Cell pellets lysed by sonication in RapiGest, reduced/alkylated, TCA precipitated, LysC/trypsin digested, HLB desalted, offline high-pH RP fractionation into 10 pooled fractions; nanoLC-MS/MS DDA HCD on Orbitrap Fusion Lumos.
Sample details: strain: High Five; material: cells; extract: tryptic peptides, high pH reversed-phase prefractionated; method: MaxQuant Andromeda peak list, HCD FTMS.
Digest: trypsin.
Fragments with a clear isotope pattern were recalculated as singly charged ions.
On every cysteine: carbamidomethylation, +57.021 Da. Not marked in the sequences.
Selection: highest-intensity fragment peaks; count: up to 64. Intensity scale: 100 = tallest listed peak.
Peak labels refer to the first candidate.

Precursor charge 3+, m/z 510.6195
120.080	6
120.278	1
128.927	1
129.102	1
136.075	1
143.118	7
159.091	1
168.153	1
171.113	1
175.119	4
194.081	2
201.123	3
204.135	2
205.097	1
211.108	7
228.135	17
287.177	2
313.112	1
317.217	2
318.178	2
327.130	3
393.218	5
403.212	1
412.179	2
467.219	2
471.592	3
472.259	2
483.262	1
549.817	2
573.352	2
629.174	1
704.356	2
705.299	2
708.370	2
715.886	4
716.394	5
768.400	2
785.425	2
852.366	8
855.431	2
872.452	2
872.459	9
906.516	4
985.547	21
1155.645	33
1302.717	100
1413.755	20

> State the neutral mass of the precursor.
A neutral mass of 1528.837 Da follows from (m/z − 1.00728) × 3.

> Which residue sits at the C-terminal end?
Arginine, symbol R.

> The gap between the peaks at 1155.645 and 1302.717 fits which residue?
Here the gap is 147.072, a match for phenylalanine (F) with its residue mass of 147.068.

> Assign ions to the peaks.
m/z 175.119: y(1)
m/z 573.352: y(4)
m/z 287.177: y(4) 2+
m/z 785.425: y(6)
m/z 393.218: y(6) 2+
m/z 872.459: y(7)
m/z 985.547: y(8)
m/z 549.817: y(9) 2+
m/z 1155.645: y(10)
m/z 1302.717: y(11)
m/z 715.886: y(12) 2+
m/z 228.135: b(2)
m/z 768.400: y(6)-NH3
m/z 855.431: y(7)-NH3
m/z 1413.755: y(12)-NH3
m/z 211.108: b(2)-NH3
m/z 143.118: int. GI-CO
m/z 171.113: int. GI
m/z 201.123: int. LS
m/z 205.097: int. FG
m/z 120.080: immonium F
m/z 716.394: y(12) 2+ M+1

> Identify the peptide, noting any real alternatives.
{"VQFGILSPDEIRR": "99%"}

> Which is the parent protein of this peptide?
DNA-directed RNA polymerase subunit (LOC118270285, A0A2H1W8D6, Spodoptera frugiperda), residues 17 to 29 (not unique: other genes encoding it, 1).